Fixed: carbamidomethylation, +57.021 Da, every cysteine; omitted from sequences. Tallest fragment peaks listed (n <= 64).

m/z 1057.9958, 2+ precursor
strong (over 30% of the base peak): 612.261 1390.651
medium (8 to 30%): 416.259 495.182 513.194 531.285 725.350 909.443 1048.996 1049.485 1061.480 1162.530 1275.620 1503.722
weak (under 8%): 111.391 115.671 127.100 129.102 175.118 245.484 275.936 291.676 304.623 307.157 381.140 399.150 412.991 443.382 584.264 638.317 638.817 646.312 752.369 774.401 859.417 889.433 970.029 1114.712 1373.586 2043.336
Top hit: (-17.03)-QADTNVIDLTGDDKDDLQR
Probability correct: 0.99
Theoretical neutral mass: 2113.9764 Da
Precursor mass error: +0.3 ppm
Share of listed intensity explained: 89%
Order not shown by the fragments: Q1-D3, G11-D12, L17-Q18
Fragment ions: y_1 (175.118), y_3 (416.259), y_4 (531.285), y_5 (646.312), y_6 (774.401), y_7 (889.433), y_9 (1061.480), y_10 (1162.530), y_11 (1275.620), y_11++ (638.317), y_12 (1390.651), y_13 (1503.722), y_13++ (752.369), y_16++ (909.443), b_4 (399.150), b_5 (513.194), b_6 (612.261), b_7 (725.350), b_4-H2O (381.140), b_5-H2O (495.182), a_6 (584.264), prec-H2O++ (1048.996), prec-NH3++ (1049.485), y_11++ isotope (638.817)

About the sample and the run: The biological material was derived from Homo sapiens. Ion dissociation was performed by HCD.